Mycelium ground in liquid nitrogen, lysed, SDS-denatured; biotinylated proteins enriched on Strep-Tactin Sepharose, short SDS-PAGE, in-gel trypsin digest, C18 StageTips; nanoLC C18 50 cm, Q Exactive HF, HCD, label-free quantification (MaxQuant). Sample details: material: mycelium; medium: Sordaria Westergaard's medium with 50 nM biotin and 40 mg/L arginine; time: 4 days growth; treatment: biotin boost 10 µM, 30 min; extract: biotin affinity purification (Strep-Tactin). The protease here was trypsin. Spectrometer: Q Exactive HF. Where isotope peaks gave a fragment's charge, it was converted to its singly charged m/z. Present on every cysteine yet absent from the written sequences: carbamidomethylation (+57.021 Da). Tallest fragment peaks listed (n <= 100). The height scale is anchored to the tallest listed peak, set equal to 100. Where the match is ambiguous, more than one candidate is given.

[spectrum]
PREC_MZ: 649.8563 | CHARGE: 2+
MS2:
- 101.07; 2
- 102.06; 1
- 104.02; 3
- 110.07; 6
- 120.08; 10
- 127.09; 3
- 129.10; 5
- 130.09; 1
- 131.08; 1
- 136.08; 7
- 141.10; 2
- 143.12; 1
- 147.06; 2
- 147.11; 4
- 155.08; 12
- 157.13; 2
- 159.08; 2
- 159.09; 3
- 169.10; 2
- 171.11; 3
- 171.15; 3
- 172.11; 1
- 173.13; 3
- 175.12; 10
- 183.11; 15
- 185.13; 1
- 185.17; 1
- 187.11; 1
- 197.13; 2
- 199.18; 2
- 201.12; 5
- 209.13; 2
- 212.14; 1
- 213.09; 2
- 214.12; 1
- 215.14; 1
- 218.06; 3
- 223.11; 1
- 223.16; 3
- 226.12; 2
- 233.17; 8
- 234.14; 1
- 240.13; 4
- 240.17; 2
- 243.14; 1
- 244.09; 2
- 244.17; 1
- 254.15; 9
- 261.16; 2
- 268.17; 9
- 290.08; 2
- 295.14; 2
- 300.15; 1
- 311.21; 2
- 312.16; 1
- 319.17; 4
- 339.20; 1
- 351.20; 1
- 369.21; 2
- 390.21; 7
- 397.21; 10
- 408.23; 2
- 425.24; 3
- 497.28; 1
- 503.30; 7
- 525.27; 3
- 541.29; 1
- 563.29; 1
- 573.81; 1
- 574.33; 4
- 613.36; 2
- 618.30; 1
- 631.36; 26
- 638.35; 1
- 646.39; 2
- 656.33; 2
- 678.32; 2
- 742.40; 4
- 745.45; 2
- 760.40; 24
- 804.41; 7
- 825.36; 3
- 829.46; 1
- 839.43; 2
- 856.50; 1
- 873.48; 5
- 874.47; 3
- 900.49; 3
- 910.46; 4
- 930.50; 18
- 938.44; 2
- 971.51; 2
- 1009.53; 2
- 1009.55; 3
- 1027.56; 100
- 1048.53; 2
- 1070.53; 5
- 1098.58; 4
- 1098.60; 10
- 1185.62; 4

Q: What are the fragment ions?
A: 175.12 -> y1 +R, 319.17 -> y3 +GS, 390.21 -> y4 +A, 503.30 -> y5 +I, 574.33 -> y6 +A, 631.36 -> y7 +G, 760.40 -> y8 +E, 873.48 -> y9 +L, 930.50 -> y10 +G, 1027.56 -> y11 +P, 1098.60 -> y12 +A, 1185.62 -> y13 +S, 201.12 -> b2 +IS, 369.21 -> b4 +AP, 1009.55 -> y11-18, 541.29 -> y12-17(2+), 183.11 -> b2-18, 254.15 -> b3-18, 351.20 -> b4-18, 408.23 -> b5-18, 173.13 -> a2, 244.17 -> a3, 127.09 -> internal PG-28, 131.08 -> internal SA-28, 141.10 -> internal AP-28, 143.12 -> internal GL-28, 155.08 -> internal PG, 157.13 -> internal AI-28, 159.08 -> internal SA, 169.10 -> internal AP, 171.11 -> internal GL, 185.13 -> internal AI, 215.14 -> internal LE-28, 226.12 -> internal APG, 243.14 -> internal LE, 268.17 -> internal PGL, 300.15 -> internal GLE, 339.20 -> internal APGL, 397.21 -> internal PGLE, 525.27 -> internal PGLEGA, 102.06 -> imm E

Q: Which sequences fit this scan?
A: ISAPGLEGAIAGSR
How sure: 0.99

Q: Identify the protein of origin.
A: Eukaryotic translation initiation factor 5B (SMACR_01718, A0A8S9A5E6), residues 808 to 821.

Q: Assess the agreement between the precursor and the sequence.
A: The expected m/z is 649.8568, making the error -0.7 ppm.

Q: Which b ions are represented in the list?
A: b2 and b4.